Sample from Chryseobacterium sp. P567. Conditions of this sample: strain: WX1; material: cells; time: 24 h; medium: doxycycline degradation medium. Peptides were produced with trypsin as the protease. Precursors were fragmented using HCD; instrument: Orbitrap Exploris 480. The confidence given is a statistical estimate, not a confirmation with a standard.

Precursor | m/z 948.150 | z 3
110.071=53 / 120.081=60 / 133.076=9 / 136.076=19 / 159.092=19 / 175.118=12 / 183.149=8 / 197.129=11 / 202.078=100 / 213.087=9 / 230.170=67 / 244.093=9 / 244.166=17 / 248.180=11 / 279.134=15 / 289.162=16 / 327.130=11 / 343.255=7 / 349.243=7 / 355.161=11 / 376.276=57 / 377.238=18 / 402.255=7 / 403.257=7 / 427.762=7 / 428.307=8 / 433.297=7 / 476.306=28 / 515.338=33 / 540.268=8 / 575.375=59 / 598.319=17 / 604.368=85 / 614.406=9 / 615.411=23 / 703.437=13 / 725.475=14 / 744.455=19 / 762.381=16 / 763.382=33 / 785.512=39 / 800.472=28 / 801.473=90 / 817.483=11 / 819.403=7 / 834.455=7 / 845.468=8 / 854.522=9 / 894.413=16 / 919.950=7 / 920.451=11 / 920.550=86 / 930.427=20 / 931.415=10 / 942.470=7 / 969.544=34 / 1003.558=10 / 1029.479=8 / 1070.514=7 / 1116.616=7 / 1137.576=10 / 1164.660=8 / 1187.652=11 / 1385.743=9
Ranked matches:
  (tmt)-FVVPIPDN(deam)WSHDSDWNVPMK(tmt) (confidence 80%)
  (tmt)-FVVPIPDNWSHDSDWNVPMK(tmt) with an M+1 precursor (confidence 10%)
Interpreted peaks (best match): y3+ 604.368, tag ion 230.170, immonium F 120.081, b3+ 575.375, y1+ 376.276, immonium H 110.071, b5+ 785.512, b2+ 476.306, immonium W 159.092, b1+ 377.238, y4+ 703.437, y5+ 817.483, b14++ 920.451, y6+ 1003.558, b10+ 1385.743, y15++ 1029.479, b12++ 819.403, precursor-NH3+++ 942.470, a1+ 349.243, b16++ 1070.514